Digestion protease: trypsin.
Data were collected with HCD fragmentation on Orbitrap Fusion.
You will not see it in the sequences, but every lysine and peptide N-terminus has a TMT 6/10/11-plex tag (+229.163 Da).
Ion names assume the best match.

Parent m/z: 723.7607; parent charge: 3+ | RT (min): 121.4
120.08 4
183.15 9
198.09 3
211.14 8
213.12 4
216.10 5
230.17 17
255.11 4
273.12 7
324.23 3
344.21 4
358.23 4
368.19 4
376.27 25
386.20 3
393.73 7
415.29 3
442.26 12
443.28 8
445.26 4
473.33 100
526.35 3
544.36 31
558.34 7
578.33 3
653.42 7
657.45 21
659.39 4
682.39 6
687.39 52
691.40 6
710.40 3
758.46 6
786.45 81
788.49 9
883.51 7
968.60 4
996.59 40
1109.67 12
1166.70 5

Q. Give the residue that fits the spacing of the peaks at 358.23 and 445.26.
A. The gap equals 87.03 and corresponds to serine (S), which has a residue mass of 87.03.

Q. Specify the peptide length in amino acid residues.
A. 16 residues long.

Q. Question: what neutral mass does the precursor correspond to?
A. In daltons, 2168.260, from (m/z − 1.00728) × 3.

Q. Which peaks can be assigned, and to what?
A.
- y1, 376.27
- y2, 473.33
- y3, 544.36
- y4, 657.45
- y5, 788.49
- b1, 358.23
- b2, 445.26
- b3, 558.34
- b4, 687.39
- b5, 786.45
- b6, 883.51
- b7, 996.59
- b8, 1109.67
- b9, 1166.70
- y3-H2O, 526.35
- a4, 659.39
- a5, 758.46
- a7, 968.60
- int. PI-CO, 183.15
- int. NT-H2O, 198.09
- int. PI, 211.14
- int. NT, 216.10
- int. GNT-H2O, 255.11
- int. GNT, 273.12
- int. PII, 324.23
- int. IGNT, 386.20
- tag ion, 230.17

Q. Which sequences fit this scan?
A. QSIEVPIIGNTMLAPK [99%]

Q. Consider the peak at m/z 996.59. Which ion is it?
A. That's b7 at m/z 996.59, in other words the first 7 residues (QSIEVPI), charge 1+.

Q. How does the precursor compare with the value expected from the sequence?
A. Calculated m/z 723.7621 implies an error of -1.9 ppm.

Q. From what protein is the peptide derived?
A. Nuclear pore membrane glycoprotein 210 (Gp210, A1Z6H7), residues 1742 to 1757.

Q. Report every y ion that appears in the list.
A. y1, y2, y3, y4 and y5.